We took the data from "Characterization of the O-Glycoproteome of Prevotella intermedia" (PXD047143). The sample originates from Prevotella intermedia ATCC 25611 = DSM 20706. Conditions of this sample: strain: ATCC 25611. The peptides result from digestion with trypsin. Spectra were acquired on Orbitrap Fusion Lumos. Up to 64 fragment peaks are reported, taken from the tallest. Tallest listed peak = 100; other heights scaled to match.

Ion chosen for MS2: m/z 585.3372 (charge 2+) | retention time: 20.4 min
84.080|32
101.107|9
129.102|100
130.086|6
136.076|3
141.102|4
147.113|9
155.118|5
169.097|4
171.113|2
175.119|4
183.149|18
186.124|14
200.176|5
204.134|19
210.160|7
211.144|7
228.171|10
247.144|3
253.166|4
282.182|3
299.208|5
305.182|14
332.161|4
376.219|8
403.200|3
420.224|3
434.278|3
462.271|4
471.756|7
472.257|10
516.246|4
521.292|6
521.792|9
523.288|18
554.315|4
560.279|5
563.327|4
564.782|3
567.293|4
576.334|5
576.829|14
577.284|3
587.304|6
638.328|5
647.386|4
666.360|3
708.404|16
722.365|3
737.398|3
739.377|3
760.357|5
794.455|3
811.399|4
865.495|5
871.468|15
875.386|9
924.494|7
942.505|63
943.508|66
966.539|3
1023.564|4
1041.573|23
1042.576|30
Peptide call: KVAYK[Carbamidomethyl]FATGK
Match confidence: very likely
Modified residues: carbamidomethylation on K5; Monoisotopic mass: 1168.6604 Da; Error: -0.5 ppm; Matched intensity: 81%; Bonds covered: 9 of 9; Stretches of unproven order: none
What each peak is: 84.080 [imm(K-NH3)]; 101.107 [a1]; 129.102 [y1-H2O]; 130.086 [y1-NH3]; 136.076 [imm(Y)]; 147.113 [y1]; 171.113 [internal VA]; 186.124 [y2-H2O]; 200.176 [a2]; 204.134 [y2]; 210.160 [b2-H2O]; 211.144 [b2-NH3]; 228.171 [b2]; 282.182 [b3-NH3]; 299.208 [b3]; 305.182 [y3]; 376.219 [y4]; 420.224 [internal AYK[Carbamidomethyl]]; 434.278 [a4]; 462.271 [b4]; 471.756 [y8^2+]; 521.292 [y9^2+]; 523.288 [y5]; 567.293 [internal AYK[Carbamidomethyl]F]; 576.334 [p-H2O^2+]; 576.829 [p-NH3^2+]; 647.386 [b5]; 708.404 [y6]; 794.455 [b6]; 865.495 [b7]; 871.468 [y7]; 924.494 [y8-H2O]; 942.505 [y8]; 943.508 [y8 isotope]; 966.539 [b8]; 1023.564 [b9]; 1041.573 [y9]; 1042.576 [y9 isotope]